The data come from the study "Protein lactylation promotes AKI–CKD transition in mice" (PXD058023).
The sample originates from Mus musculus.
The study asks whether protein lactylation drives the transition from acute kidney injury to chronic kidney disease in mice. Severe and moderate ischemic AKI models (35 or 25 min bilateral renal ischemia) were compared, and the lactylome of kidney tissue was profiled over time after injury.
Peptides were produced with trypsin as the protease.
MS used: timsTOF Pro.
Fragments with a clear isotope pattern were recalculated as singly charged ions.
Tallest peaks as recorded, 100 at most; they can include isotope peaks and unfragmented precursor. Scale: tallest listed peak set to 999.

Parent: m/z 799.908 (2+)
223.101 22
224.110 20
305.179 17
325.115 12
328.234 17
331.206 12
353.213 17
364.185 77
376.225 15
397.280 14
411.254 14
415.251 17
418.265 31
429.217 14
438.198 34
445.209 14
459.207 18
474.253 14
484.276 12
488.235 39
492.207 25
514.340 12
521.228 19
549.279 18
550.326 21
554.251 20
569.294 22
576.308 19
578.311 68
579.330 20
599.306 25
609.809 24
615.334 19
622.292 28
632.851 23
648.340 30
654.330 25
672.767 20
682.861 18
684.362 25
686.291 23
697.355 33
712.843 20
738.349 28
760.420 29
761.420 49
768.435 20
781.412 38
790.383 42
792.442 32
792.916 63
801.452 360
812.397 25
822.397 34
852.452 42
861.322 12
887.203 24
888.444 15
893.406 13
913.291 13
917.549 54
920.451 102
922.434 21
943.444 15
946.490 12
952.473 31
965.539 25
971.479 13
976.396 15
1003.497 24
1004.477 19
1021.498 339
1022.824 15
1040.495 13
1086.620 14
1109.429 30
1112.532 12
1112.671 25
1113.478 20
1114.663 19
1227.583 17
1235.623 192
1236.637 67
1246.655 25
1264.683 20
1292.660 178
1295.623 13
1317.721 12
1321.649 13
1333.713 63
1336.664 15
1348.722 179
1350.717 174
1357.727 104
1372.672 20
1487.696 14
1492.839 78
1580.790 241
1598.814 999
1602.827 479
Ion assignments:
ion	m/z
y3	305.179
y4	418.265
y7	760.420
y8	920.451
y9	1021.498
y10	1235.623
y11	1348.722
b3	364.185
b4	578.311
b7	952.473
y9-H2O	1003.497
y9-NH3	1004.477
y10-NH3++	609.809
y10 isotope	1236.637
Peptide candidates:
1) SYIK(hib)TC(cam)LDNLASK (90%)
Modified residues: hydroxyisobutyrylation on K4 and carbamidomethylation on C6
Calculated mass: 1597.8022 Da
Share of listed intensity explained: 22%
Cleavages seen: 8 of 12
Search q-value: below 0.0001
Protein match: Ras GTPase-activating-like protein IQGAP1 (Iqgap1, Q9JKF1)
Residues: 1529-1541
Taxon: Mus musculus
Measured neutral mass: 1597.801 Da